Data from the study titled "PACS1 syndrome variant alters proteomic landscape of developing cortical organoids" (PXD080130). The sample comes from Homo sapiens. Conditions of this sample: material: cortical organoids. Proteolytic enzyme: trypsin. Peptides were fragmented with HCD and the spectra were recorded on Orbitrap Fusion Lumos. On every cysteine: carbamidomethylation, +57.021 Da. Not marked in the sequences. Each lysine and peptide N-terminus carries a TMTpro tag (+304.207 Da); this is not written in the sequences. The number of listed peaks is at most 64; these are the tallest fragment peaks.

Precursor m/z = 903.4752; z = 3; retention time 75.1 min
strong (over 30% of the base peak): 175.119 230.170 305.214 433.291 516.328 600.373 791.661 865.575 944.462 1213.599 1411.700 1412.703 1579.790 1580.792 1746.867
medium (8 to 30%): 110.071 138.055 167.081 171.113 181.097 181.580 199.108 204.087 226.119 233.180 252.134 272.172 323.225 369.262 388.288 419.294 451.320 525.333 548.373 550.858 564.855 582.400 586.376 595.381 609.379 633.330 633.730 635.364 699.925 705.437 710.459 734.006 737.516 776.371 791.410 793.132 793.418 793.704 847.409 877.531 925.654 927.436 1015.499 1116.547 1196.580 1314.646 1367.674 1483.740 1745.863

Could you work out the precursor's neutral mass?
2707.404 Da. Working: subtract the proton mass 1.00728 from the m/z, then multiply by 3.

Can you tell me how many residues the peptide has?
Length: 20 residues.

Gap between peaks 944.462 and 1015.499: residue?
The difference is 71.037, which corresponds to alanine (A), residue mass 71.037.

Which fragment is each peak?
175.119 -> y1 +R; 776.371 -> y7; 847.409 -> y8 +A; 944.462 -> y9 +P; 1015.499 -> y10 +A; 1116.547 -> y11 +T; 1213.599 -> y12 +P; 1314.646 -> y13 +T; 1411.700 -> y14 +P; 1579.790 -> y16 +PA; 737.516 -> b1 +K; 369.262 -> b1^2; 865.575 -> b2 +Q; 433.291 -> b2^2; 927.436 -> y9-17; 1196.580 -> y12-17; 1745.863 -> y18-98; 516.328 -> b4-98^2; 564.855 -> b5-98^2; 600.373 -> b6-98^2; 171.113 -> int(PT-28); 181.097 -> int(PT-18); 199.108 -> int(PT); 226.119 -> int(QP); 305.214 -> cleaved tag; 1412.703 -> y14 M+1; 1580.792 -> y16 M+1

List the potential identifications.
KQPS(ph)PAPTPTAPAGAACLER (0.99)